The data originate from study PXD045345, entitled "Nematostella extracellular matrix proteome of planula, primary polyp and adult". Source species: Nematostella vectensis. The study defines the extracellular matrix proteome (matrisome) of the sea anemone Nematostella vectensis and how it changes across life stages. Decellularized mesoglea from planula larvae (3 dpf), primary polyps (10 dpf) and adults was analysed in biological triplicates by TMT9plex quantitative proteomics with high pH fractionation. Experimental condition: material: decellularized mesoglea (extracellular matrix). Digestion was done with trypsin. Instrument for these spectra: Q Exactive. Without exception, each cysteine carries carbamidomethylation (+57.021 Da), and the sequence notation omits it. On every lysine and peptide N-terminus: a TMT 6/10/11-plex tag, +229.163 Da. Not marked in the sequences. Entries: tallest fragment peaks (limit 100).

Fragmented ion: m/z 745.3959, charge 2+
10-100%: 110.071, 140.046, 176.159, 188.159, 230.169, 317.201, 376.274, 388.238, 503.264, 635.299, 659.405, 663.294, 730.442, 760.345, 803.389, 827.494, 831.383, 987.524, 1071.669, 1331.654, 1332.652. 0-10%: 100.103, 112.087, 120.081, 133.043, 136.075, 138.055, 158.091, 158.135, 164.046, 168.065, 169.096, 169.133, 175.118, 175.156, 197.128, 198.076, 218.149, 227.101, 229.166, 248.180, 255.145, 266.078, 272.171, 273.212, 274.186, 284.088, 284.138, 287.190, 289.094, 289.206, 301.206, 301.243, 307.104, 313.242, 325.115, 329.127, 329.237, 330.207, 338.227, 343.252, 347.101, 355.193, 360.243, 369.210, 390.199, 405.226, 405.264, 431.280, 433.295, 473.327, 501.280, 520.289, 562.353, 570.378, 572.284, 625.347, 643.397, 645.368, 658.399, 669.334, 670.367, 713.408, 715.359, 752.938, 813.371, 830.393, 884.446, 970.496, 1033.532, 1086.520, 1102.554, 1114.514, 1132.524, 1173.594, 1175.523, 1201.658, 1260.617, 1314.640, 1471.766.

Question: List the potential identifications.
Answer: SADCPAPWK, probability 0.99

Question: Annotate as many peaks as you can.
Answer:
376.274: y1
562.353: y2
659.405: y3
730.442: y4
827.494: y5
987.524: y6
1102.554: y7
1173.594: y8
317.201: b1
388.238: b2
503.264: b3
663.294: b4
760.345: b5
831.383: b6
1114.514: b8
970.496: y6-NH3
813.371: b6-H2O
289.206: a1
360.243: a2
635.299: a4
803.389: a6
1086.520: a8
169.096: PA internal
284.138: PW internal
329.127: CPA internal
347.101: ADC internal
133.043: immonium C(cam)
230.169: intact tag